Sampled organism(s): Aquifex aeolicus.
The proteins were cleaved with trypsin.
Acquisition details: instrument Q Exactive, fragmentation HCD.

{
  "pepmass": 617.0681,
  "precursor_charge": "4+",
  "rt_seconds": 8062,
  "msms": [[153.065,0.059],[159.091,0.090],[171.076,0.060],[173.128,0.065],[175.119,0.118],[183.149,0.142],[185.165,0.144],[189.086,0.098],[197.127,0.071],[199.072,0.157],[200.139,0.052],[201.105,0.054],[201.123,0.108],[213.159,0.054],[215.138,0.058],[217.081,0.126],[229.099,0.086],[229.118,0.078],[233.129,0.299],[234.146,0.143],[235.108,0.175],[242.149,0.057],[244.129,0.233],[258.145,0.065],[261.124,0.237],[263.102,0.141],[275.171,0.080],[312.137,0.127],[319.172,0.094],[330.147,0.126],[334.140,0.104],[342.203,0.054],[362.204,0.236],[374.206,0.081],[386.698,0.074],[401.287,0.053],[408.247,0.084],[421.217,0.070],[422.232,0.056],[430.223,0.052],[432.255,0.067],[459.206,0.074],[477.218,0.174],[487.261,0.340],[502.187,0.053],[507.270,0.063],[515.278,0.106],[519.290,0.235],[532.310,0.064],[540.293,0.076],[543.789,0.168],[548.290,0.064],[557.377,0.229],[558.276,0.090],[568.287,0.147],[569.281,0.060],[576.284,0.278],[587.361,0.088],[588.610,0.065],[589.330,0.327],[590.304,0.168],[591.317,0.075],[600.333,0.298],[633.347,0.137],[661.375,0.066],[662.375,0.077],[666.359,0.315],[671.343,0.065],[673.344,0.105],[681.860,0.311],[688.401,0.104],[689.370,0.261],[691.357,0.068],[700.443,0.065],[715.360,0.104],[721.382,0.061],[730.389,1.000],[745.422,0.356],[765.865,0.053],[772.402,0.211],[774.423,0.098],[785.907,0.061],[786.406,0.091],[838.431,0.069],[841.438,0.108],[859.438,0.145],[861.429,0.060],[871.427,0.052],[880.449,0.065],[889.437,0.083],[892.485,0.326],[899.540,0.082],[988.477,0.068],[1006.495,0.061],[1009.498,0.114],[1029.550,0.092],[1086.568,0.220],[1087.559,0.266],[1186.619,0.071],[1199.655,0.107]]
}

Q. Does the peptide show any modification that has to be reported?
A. Negative.

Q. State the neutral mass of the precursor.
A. Taking the proton mass 1.00728 off the m/z and then multiplying by 4 gives 2464.243 Da.

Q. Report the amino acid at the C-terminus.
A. K (lysine).

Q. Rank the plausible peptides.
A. VPMTFITSEPYLGHFGVGGIGASK
Est. probability: 0.99
Other contenders: none found

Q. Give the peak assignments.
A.
ion	m/z
y2	234.146
y4	362.204
y6	532.310
y7	589.330
y8	688.401
y9	745.422
y10	892.485
y11	1029.550
y11++	515.278
y12	1086.568
y12++	543.789
y13	1199.655
y13++	600.333
y14++	681.860
y15++	730.389
y15+++	487.261
y17++	838.431
b2	197.127
b5	576.284
b6	689.370
b9	1006.495
b16++	889.437
y6-NH3++	258.145
y14-NH3++	673.344
y15-H2O++	721.382
y16-H2O++	785.907
b5-H2O	558.276
b7-H2O	772.402
b8-H2O	859.438
b9-H2O	988.477
a5	548.290
a6	661.375
int TS-H2O	171.076
int TS	189.086
int SE-H2O	199.072
int PM-CO	201.105
int IT	215.138
int SE	217.081
int PM	229.099
int PY-CO	233.129
int IGA	242.149
int PY	261.124
int PMT-H2O	312.137
int PMT	330.147
int PYL	374.206
int PMTF	477.218
int PYLGH	568.287
int PMTFI	590.304
int PYLGHF	715.360
y16-H2O++ isotope	786.406

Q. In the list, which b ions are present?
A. b2, b5, b6, b9 and b16.

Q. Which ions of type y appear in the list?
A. y2, y4, y6, y7, y8, y9, y10, y11, y12, y13, y14, y15 and y17.

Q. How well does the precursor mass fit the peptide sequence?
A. The calculated value is m/z 617.0688, and the resulting error is -1.1 ppm.